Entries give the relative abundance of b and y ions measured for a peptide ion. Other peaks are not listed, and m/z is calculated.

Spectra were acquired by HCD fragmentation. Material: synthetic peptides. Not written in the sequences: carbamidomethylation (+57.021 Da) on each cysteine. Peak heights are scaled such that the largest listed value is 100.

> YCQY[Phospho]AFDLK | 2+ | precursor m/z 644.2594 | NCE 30
[147.113,89] y1
[260.197,100] y2
[324.101,53] b2
[375.224,29] y3
[482.712,9] y7(2+)
[522.292,18] y4
[562.728,54] y8(2+)
[593.329,37] y5
[695.190,8] b4
[766.227,6] b5
[836.359,64] y6
[964.418,42] y7

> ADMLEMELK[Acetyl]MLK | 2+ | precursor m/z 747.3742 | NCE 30
[147.113,16] y1
[187.071,8] b2
[260.197,8] y2
[318.112,57] b3
[391.237,16] y3
[431.196,9] b4
[560.238,10] b5
[561.343,23] y4
[674.427,19] y5
[803.470,31] y6
[933.406,2] b8
[934.510,77] y7
[1063.553,100] y8
[1103.511,5] b9
[1176.637,37] y9
[1307.677,6] y10

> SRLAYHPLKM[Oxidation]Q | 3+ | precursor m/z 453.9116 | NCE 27
[147.076,25] y1
[244.140,1] b2
[294.112,7] y2
[316.675,74] y5(2+)
[364.696,55] b6(2+)
[385.205,3] y6(2+)
[413.222,4] b7(2+)
[422.207,12] y3
[428.262,8] b4
[469.764,21] b8(2+)
[502.255,1] y8(2+)
[533.811,24] b9(2+)
[535.291,9] y4
[558.797,3] y9(2+)
[591.325,100] b5
[607.329,15] b10(2+)
[632.344,69] y5
[728.384,74] b6
[938.521,3] b8
[1066.616,2] b9

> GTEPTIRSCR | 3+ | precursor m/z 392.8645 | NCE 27
[159.076,7] b2
[175.119,2] y1
[289.645,4] y4(2+)
[346.187,2] y5(2+)
[396.711,8] y6(2+)
[422.182,2] y3
[445.237,100] y7(2+)
[509.759,41] y8(2+)

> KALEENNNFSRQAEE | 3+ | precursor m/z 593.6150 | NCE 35
[148.060,76] y1
[200.139,10] b2
[277.103,6] y2
[313.223,18] b3
[400.201,4] b7(2+)
[442.266,13] b4
[457.222,8] b8(2+)
[530.757,3] b9(2+)
[571.309,13] b5
[632.300,13] y5
[652.323,13] b11(2+)
[685.352,15] b6
[716.352,10] b12(2+)
[719.332,100] y6
[751.871,16] b13(2+)
[799.394,23] b7
[816.392,17] b14(2+)
[866.400,39] y7
[913.437,18] b8
[980.443,10] y8

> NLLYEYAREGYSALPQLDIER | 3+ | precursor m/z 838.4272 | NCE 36
[175.119,24] y1
[228.134,39] b2
[304.162,4] y2
[341.218,33] b3
[417.246,37] y3
[435.738,14] y7(2+)
[532.273,8] y4
[645.357,16] y5
[773.415,12] y6
[823.928,2] y14(2+)
[859.447,5] y15(2+)
[870.468,100] y7
[940.979,15] y16(2+)
[983.552,8] y8
[1005.500,15] y17(2+)
[1054.589,6] y9
[1087.032,44] y18(2+)
[1141.621,8] y10
[1143.574,29] y19(2+)
[1209.590,5] b10
[1361.706,5] y12
[1372.653,1] b11
[1490.749,3] y13
[1530.722,5] b13

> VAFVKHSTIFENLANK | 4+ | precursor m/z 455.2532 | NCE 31
[147.113,39] y1
[171.113,33] b2
[223.142,5] y4(2+)
[261.156,46] y2
[318.181,17] b3
[332.193,100] y3
[417.250,3] b4
[435.745,10] b8(2+)
[445.277,25] y4
[492.287,18] b9(2+)
[525.285,4] y9(2+)
[559.320,20] y5
[565.821,14] b10(2+)
[630.343,13] b11(2+)
[687.364,18] b12(2+)
[688.362,10] y6
[701.378,3] y12(2+)
[835.431,5] y7
[870.483,6] b8
[983.567,8] b9